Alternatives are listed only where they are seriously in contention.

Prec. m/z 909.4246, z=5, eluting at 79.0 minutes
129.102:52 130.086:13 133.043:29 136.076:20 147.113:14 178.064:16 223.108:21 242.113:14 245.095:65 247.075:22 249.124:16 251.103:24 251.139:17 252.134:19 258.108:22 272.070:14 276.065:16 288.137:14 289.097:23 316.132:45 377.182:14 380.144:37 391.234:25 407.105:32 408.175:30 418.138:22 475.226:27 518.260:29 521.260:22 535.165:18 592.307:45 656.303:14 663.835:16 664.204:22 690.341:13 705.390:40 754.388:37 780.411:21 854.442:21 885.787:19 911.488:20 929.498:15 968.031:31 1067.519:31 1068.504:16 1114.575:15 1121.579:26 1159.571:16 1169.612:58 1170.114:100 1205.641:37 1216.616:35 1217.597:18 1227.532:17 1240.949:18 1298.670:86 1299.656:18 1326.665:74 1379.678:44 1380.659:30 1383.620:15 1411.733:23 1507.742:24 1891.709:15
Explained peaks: [(147.113, "y1 +K"), (391.234, "y3 +PF"), (592.307, "y6 +GGS"), (705.390, "y7 +I"), (1216.616, "y12"), (1379.678, "y13 +Y"), (690.341, "y13++"), (754.388, "y14++ +K"), (854.442, "y16++ +SI"), (1169.612, "y22++"), (247.075, "b2 +MD"), (407.105, "b3 +C(+57.02)"), (535.165, "b4 +Q"), (664.204, "b5 +E"), (129.102, "y1-H2O"), (130.086, "y1-NH3"), (518.260, "y5-NH3"), (242.113, "int PGS"), (316.132, "int PM(+15.99)A"), (418.138, "int C(+57.02)QE"), (133.043, "imm C(cam)"), (136.076, "imm Y"), (1170.114, "y22++ M+1")]
Top candidate: MDC(+57.02)QEC(+57.02)PEGYRVTYTPM(+15.99)APGSYLISIKYGGPYHIGGSPFK
Reliability: fairly high, 90%
PTMs: carbamidomethylation on C3, carbamidomethylation on C6 and oxidation on M17
Chemical formula: C203H300N50O61S4
Calculated monoisotopic mass: 4542.0793 Da
Precursor error: +1.6 ppm
Explained intensity: 43%
Bond coverage: 13 of 39
Species: Homo sapiens
Residues the ladder does not order: M1-D2, C6-A18, P19-I24, S25-I26, G29-H33, G35-S37, P38-F39

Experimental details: The biological material was derived from Homo sapiens. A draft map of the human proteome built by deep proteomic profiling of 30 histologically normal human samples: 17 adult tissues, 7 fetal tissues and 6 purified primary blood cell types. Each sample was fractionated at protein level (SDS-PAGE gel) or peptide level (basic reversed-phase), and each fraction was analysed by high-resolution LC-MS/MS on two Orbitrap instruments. Sample details: clinical group: histologically normal; time: adult; material: gallbladder; extract: basic reversed-phase peptide fractionation; method: basic reversed-phase fractionation, LTQ Orbitrap Elite; fraction: 08. The proteins had been digested by trypsin. Dissociation method: HCD.